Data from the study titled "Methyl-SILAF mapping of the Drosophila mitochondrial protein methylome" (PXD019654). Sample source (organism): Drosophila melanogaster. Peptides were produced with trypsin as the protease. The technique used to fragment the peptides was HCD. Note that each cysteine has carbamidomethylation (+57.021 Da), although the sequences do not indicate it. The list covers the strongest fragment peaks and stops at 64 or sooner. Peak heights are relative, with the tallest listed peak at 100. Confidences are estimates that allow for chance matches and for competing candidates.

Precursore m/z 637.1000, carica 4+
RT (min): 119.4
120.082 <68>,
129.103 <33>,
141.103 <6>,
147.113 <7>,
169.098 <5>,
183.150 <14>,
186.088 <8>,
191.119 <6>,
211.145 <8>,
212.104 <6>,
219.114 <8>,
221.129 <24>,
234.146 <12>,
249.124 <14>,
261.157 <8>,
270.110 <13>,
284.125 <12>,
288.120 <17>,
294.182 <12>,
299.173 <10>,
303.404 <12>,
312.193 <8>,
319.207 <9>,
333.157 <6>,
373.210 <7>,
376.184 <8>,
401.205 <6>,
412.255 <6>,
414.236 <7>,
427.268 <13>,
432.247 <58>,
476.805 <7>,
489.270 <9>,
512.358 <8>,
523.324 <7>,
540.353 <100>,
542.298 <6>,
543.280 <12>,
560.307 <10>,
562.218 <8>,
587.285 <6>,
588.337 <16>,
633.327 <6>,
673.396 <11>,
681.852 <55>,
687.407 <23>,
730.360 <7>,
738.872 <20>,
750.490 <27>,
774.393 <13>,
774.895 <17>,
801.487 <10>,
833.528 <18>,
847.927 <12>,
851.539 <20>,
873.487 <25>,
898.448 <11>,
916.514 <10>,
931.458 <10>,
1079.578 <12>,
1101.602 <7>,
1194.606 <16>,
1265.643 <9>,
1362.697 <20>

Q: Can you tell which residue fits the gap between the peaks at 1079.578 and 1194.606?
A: The interval measures 115.028 and matches aspartate (D), residue mass 115.027.

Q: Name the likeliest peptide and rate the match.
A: KQGLLPLTFANPADYDKIQPTSK, probability 99%

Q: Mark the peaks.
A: {"120.082": "imm. F", "129.103": "y1-H2O", "141.103": "internal PA-CO", "147.113": "y1", "169.098": "internal PA", "183.150": "internal LP-CO", "186.088": "internal QG", "191.119": "internal FA-CO", "211.145": "internal LP", "212.104": "internal NP", "219.114": "internal FA", "221.129": "internal TF-CO", "234.146": "y2", "249.124": "internal TF", "284.125": "internal PAD", "294.182": "internal PLT-H2O", "299.173": "internal QGL", "312.193": "internal PLT", "319.207": "b6++", "333.157": "internal FAN", "412.255": "internal QGLL", "414.236": "y4-H2O", "427.268": "b4", "432.247": "y4", "512.358": "a5", "523.324": "b5-NH3", "540.353": "b5", "542.298": "y5-H2O", "543.280": "y5-NH3", "560.307": "y5", "562.218": "internal PADYD", "633.327": "y11++", "673.396": "y6", "681.852": "y12++", "730.360": "y13-NH3++", "738.872": "y13++", "750.490": "b7", "774.393": "y14++", "774.895": "y14++ iso1", "801.487": "y7", "833.528": "b8-H2O", "847.927": "y15++", "851.539": "b8", "898.448": "y16++", "916.514": "y8", "1079.578": "y9", "1194.606": "y10", "1265.643": "y11", "1362.697": "y12"}

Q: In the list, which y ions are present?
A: y1, y2, y4, y5, y6, y7, y8, y9, y10, y11, y12, y13, y14, y15 and y16.

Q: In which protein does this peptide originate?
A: Aconitate hydratase, mitochondrial (mAcon1, Q9VIE8), residues 709 to 731.

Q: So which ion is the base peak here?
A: That peak, m/z 540.353, is b5: the first 5 residues (KQGLL), charge 1+.

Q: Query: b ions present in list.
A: b4, b5, b6, b7 and b8.